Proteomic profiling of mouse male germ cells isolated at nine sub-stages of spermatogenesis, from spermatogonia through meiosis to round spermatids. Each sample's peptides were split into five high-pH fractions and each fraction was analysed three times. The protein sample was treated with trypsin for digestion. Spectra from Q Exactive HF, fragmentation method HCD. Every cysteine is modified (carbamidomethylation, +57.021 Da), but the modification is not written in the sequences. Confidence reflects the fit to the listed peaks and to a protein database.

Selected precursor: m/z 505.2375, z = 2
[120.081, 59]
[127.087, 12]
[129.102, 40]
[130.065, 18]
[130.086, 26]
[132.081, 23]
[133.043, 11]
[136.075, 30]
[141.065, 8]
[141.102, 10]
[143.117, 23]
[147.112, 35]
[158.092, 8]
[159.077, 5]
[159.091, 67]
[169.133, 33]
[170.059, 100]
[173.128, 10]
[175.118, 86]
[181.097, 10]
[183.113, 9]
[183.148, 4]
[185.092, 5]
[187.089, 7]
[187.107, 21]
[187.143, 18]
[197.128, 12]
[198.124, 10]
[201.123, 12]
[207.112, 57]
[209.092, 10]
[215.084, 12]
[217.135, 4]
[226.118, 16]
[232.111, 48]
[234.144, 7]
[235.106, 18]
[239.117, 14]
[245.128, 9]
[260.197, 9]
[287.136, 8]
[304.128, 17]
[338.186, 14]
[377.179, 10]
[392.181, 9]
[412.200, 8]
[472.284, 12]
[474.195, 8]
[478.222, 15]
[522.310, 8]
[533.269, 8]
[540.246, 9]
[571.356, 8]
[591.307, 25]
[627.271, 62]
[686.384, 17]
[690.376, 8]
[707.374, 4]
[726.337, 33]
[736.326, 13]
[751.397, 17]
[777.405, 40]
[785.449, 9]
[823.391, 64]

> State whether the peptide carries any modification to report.
Nope.

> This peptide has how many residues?
The peptide is 8 residues long.

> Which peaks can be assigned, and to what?
ion	m/z
y1 +R	175.118
y3 +SD	377.179
y5 +SY	627.271
y6 +V	726.337
y7 +P	823.391
y7++	412.200
y1-NH3	158.092
imm(Y)	136.075
imm(W)	159.091

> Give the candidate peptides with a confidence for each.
{"WPVSYSDR": "99%"}

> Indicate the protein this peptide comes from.
F-box only protein 30 (Fbxo30, Q8BJL1), residues 98 to 105.

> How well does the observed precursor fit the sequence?
The calculated m/z is 505.2405, so the error is -6.0 ppm.